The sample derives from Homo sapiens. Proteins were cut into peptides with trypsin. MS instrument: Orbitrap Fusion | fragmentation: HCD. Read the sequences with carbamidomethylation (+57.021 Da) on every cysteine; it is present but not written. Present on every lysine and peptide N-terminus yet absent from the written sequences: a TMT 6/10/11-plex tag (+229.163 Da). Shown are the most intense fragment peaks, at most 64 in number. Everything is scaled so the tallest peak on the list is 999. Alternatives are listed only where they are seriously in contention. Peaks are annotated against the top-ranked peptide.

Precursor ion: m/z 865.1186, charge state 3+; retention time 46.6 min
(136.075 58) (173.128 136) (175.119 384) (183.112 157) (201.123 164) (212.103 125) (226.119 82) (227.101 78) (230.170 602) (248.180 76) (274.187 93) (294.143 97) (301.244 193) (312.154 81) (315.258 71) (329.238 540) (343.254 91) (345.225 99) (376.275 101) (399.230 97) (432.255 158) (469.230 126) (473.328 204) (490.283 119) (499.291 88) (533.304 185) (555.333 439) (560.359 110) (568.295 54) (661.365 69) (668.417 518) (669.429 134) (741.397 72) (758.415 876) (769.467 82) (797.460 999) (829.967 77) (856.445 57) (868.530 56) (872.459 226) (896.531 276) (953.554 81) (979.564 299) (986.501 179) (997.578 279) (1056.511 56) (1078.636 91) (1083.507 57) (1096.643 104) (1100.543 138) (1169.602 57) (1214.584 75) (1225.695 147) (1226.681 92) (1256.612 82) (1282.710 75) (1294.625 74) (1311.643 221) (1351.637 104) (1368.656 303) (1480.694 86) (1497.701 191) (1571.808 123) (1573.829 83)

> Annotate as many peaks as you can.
{"175.119": "y1 +R", "274.187": "y2 +V", "345.225": "y3 +A", "432.255": "y4 +S", "533.304": "y5 +T", "661.365": "y6 +Q", "758.415": "y7 +P", "872.459": "y8 +N", "986.501": "y9 +N", "1100.543": "y10 +N", "1214.584": "y11 +N", "1311.643": "y12 +P", "1368.656": "y13 +G", "1497.701": "y14 +E", "329.238": "b1 +V", "555.333": "b3 +PE", "668.417": "b4 +I", "797.460": "b5 +E", "896.531": "b6 +V", "997.578": "b7 +T", "1096.643": "b8 +V", "1225.695": "b9 +E", "1282.710": "b10 +G", "1083.507": "y10-NH3", "1351.637": "y13-NH3", "979.564": "b7-H2O", "1078.636": "b8-H2O", "301.244": "a1", "769.467": "a5", "868.530": "a6", "173.128": "internal VT-CO", "183.112": "internal VT-H2O", "201.123": "internal VT", "212.103": "internal PN", "226.119": "internal PQ", "227.101": "internal PE", "469.230": "internal PEIE", "568.295": "internal PEIEV", "230.170": "cleaved tag"}

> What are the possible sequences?
VPEIEVTVEGPNNNNPQTSAVR - 99%

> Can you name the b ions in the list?
b1, b3, b4, b5, b6, b7, b8, b9 and b10.

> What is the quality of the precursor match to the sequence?
A theoretical m/z of 865.1188 puts the error at -0.3 ppm.

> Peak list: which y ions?
y1, y2, y3, y4, y5, y6, y7, y8, y9, y10, y11, y12, y13 and y14.